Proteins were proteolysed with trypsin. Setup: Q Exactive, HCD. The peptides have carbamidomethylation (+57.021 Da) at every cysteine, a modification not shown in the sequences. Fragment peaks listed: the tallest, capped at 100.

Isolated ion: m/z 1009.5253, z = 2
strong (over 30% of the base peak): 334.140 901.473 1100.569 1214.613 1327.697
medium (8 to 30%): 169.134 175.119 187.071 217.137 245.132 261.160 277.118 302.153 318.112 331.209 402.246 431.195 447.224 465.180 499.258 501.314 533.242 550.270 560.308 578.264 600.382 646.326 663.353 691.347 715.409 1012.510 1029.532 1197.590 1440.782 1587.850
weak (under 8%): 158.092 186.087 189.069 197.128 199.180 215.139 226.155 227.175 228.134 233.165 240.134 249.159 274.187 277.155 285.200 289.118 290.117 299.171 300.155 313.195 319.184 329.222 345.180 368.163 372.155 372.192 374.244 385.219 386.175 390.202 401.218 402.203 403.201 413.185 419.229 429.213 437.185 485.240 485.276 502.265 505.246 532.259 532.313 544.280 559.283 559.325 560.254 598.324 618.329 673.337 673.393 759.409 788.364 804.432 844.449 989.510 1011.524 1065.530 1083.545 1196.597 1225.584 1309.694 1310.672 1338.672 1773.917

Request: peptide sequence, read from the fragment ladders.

In neutral form, the 2+ precursor at m/z 1009.5253 has a mass of 2017.036 Da.

In the y series, reading runs from the C-terminus and begins at water plus a proton (19.018):
y1 175.119: +156.101 = R
y2 274.187: +99.068 = V
y3 331.209: +57.022 = G
y4 402.246: +71.037 = A
y5 501.314: +99.068 = V
y6 600.382: +99.068 = V
y7 715.409: +115.027 = D
y8 844.449: +129.040 = E
y9 901.473: +57.024 = G
y10 1029.532: +128.059 = Q
y11 1100.569: +71.037 = A
y12 1214.613: +114.044 = N
y13 1327.697: +113.084 = L/I
y14 1440.782: +113.085 = L/I
y15 1587.850: +147.068 = F
y 1773.917: +186.067 = a gap that could be W, or A + D, or E + G
From the final y ion to the whole peptide (MH+): 244.13 = a gap that could be F + P, or L/I + M

b series, N-terminal end first, starting from the mass of a proton (1.007):
b2 245.132: +244.125 = a gap that could be F + P, or L/I + M
b3 302.153: +57.021 = G
b4 431.195: +129.042 = E
b5 578.264: +147.069 = F
b6 691.347: +113.083 = L/I
b7 804.432: +113.085 = L/I
b9 989.510: +185.078 = a gap that could be A + N, or G + Q

Sequence with mass gaps: [244.125]GEFLLNAQGEDVVAGVR. Mass does not tell L from I, so L stands for either.

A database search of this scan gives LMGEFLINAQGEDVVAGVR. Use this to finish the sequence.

LM accounts for the 244.125 gap (calc. 244.125).
Its calculated mass is 2017.030 Da, and the precursor gives 2017.036.

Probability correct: 0.99
Marked peaks: y12 (1214.613), y13 (1327.697), y9 (901.473), y11 (1100.569), internal-GEF (334.140), y6 (600.382), y10 (1029.532), y14 (1440.782), internal-GEFL (447.224), y1 (175.119), internal-MGE (318.112), y4 (402.246), b5 (578.264), a2 (217.137), b2 (245.132), internal-FL (261.160), y3 (331.209), y10-NH3 (1012.510), y5 (501.314), a5 (550.270), y12-NH3 (1197.590), y15 (1587.850), b6 (691.347), b4 (431.195), b3 (302.153), internal-MGEF (465.180), y7 (715.409), internal-GE (187.071), a6 (663.353), internal-EF (277.118), internal-FLI (374.244), internal-FL-CO (233.165), y13-NH3 (1310.672), a4 (403.201), internal-LI (227.175), internal-LI-CO (199.180), y8 (844.449), y10-H2O (1011.524), b5-H2O (560.254), internal-MG (189.069), y17 (1773.917), b4-H2O (413.185), internal-EFL (390.202), b6-H2O (673.337), internal-IN (228.134), internal-EFL-H2O (372.192), y1-NH3 (158.092), b7 (804.432), internal-INA (299.171), y2 (274.187), y4-NH3 (385.219), y11-NH3 (1083.545), b9 (989.510), internal-NA (186.087), y12-H2O (1196.597), y13-H2O (1309.694)